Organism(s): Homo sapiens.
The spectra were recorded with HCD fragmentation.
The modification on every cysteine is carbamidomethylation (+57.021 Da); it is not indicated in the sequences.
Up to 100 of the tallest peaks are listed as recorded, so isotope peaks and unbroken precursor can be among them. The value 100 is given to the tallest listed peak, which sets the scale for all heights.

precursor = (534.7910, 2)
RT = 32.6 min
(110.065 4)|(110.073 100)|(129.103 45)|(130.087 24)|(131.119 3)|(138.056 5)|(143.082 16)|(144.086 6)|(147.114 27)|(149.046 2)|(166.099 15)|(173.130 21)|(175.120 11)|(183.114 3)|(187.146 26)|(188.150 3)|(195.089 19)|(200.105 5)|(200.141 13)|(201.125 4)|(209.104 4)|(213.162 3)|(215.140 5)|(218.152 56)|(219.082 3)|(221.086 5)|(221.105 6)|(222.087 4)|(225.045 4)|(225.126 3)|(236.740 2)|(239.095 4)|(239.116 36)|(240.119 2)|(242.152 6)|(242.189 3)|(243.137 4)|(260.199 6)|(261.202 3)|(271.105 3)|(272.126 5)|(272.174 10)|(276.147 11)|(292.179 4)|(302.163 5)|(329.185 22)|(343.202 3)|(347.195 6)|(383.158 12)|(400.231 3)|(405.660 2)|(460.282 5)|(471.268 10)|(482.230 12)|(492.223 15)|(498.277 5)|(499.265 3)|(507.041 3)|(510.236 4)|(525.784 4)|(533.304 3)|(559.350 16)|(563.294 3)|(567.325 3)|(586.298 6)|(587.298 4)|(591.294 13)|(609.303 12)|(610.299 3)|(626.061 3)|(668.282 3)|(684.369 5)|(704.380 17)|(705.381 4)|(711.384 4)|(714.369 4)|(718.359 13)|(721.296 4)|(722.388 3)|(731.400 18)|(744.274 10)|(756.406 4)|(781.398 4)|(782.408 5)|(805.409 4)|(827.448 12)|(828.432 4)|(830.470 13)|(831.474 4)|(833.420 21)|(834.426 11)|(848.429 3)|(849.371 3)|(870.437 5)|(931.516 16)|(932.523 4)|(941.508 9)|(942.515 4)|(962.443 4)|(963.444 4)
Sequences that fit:
  HTVGDVLEAK | secure, 99%
PTMs: none; Explained intensity: 58%; Organism: Homo sapiens
Fragment ions:
147.114	y(1)
218.152	y(2)
347.195	y(3)
460.282	y(4)
559.350	y(5)
731.400	y(7)
830.470	y(8)
931.516	y(9)
239.116	b(2)
510.236	b(5)
609.303	b(6)
722.388	b(7)
129.103	y(1)-H2O
130.087	y(1)-NH3
200.141	y(2)-H2O
201.125	y(2)-NH3
329.185	y(3)-H2O
714.369	y(7)-NH3
221.105	b(2)-H2O
492.223	b(5)-H2O
591.294	b(6)-H2O
704.380	b(7)-H2O
833.420	b(8)-H2O
525.784	precursor-H2O++
213.162	int VL
215.140	int LE-CO
225.126	int LE-H2O
243.137	int LE
272.126	int VGD
110.073	imm. H
240.119	b(2) M+1
705.381	b(7)-H2O M+1
831.474	y(8) M+1
834.426	b(8)-H2O M+1
932.523	y(9) M+1